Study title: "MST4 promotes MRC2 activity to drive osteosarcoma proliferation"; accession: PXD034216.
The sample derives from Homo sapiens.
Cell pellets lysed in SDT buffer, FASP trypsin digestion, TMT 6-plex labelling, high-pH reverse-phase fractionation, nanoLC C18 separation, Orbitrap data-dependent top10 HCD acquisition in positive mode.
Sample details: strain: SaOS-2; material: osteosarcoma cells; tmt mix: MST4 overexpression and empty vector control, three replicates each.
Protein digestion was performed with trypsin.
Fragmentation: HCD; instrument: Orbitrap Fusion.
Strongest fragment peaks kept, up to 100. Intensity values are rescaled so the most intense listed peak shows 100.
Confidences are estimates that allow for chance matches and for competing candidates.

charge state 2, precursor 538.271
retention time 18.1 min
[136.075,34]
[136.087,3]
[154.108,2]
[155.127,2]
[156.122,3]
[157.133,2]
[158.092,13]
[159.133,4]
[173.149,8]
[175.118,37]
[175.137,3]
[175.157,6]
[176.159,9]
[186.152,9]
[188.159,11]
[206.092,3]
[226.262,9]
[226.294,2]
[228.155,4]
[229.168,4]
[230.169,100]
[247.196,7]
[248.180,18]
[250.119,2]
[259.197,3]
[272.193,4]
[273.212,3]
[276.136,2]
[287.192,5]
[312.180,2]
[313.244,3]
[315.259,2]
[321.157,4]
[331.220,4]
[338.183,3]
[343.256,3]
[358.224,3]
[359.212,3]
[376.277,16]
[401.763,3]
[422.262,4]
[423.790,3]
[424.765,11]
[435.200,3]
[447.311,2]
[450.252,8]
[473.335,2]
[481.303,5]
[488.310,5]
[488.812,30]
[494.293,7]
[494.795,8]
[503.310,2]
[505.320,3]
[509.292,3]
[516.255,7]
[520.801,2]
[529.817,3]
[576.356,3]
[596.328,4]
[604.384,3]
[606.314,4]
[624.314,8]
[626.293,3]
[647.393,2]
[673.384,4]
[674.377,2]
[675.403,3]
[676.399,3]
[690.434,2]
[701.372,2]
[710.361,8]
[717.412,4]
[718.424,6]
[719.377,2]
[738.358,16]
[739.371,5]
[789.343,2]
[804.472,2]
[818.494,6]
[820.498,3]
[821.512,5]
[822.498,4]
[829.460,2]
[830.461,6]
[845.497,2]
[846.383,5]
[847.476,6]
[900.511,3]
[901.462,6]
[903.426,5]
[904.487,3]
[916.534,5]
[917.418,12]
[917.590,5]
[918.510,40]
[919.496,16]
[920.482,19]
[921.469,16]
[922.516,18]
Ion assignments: 175.118 [y1 +R] | 338.183 [y2 +Y] | 626.293 [y5 +SSN] | 789.343 [y6 +Y] | 287.192 [b1 +(+229.16)-G] | 450.252 [b2 +Y] | 624.314 [b4 +SS] | 738.358 [b5 +N] | 158.092 [y1-NH3] | 321.157 [y2-NH3] | 435.200 [y3-NH3] | 606.314 [b4-H2O] | 259.197 [a1] | 422.262 [a2] | 509.292 [a3] | 710.361 [a5] | 136.075 [immonium Y] | 230.169 [whole tag]
Proposed sequence: (+229.16)-GYSSNYR
P(correct): 0.95
Modifications: a TMT 6/10/11-plex tag on the N-terminus; Matched intensity: 35%; Cleavages seen: 5 of 6; Precursor neutral mass: 1074.527 Da